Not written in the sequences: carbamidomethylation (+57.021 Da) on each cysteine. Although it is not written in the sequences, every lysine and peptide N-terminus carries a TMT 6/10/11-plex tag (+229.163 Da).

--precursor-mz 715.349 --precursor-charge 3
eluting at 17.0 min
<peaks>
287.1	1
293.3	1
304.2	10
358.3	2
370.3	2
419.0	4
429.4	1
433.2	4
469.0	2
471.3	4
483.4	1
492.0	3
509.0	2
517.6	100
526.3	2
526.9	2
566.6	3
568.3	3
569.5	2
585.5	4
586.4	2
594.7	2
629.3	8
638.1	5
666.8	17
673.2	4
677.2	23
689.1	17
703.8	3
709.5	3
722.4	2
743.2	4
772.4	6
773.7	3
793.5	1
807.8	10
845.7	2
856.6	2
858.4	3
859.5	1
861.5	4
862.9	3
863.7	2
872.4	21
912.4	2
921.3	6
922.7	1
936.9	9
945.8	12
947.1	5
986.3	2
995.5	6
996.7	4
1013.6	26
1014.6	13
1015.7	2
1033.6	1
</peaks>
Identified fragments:
304.2 y_2
433.2 y_3
772.4 y_6
1013.6 y_9
858.4 y_15^2
585.5 b_3
419.0 b_6^2
856.6 b_14^2
995.5 y_9-18
568.3 b_3-17
722.4 b_5-17
1033.6 b_8-98
517.6 b_8-98^2
638.1 b_11-98^2
743.2 b_13-98^2
807.8 b_14-98^2
872.4 b_15-98^2
936.9 b_16-98^2
586.4 b_3 13C
1014.6 y_9 13C
Rank 1: QARPGPQS[Phospho]PGSPLEEER - highly likely, 90%; or QARPGPQSPGS[Phospho]PLEEER - less likely, 5%
Localization is not certain.
Explained intensity: 60%; Cleavages seen: 7 of 16; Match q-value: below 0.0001; Observed mass: 2143.025 Da; Order not shown by the fragments: Q1-A2, P4-P6, Q7-S8, P9-S11, P12-E14, E16-R17

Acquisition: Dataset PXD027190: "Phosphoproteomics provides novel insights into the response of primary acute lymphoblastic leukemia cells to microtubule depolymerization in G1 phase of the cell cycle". Species sampled: Homo sapiens. Conditions of this sample: strain: ALL-5 primary acute lymphoblastic leukemia cells; material: cells (G1 phase, elutriated); health: acute lymphoblastic leukemia; medium: Iscove's Modified Dulbecco's Medium with supplements; extract: phosphopeptide enriched (TiO2 and Fe-NTA). Digest: trypsin. MS used: Orbitrap Fusion Lumos. Fragment m/z values are accurate only to about 0.5.